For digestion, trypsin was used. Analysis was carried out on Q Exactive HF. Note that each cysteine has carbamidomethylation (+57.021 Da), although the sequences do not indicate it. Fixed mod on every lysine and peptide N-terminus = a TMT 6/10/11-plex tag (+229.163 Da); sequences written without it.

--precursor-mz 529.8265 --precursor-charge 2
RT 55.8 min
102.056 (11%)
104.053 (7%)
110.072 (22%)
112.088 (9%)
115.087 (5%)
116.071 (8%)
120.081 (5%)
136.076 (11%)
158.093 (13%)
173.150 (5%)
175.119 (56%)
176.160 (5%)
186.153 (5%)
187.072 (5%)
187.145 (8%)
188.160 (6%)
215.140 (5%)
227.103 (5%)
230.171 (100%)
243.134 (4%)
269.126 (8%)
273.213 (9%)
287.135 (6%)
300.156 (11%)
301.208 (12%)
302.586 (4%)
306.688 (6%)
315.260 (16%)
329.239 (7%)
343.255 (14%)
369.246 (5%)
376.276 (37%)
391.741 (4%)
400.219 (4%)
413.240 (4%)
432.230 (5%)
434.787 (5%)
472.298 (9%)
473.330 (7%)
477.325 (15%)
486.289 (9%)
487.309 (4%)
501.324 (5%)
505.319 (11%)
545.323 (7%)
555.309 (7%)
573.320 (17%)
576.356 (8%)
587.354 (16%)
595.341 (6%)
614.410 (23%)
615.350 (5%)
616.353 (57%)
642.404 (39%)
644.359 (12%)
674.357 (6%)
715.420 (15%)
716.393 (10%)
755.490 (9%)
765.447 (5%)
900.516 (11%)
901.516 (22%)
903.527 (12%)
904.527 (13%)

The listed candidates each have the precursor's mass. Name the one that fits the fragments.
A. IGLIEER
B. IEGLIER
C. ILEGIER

(B)

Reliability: very likely
Labelled peaks:
102.06  imm(E)
112.09  imm(R-NH3)
158.09  y1-NH3
175.12  y1
230.17  cleaved tag
287.14  y2-NH3
300.16  int. EGL
315.26  a1
343.26  b1
400.22  y3-NH3
413.24  int. EGLI
472.30  b2
501.32  a3
587.35  y5
614.41  a4
642.40  b4
716.39  y6
755.49  b5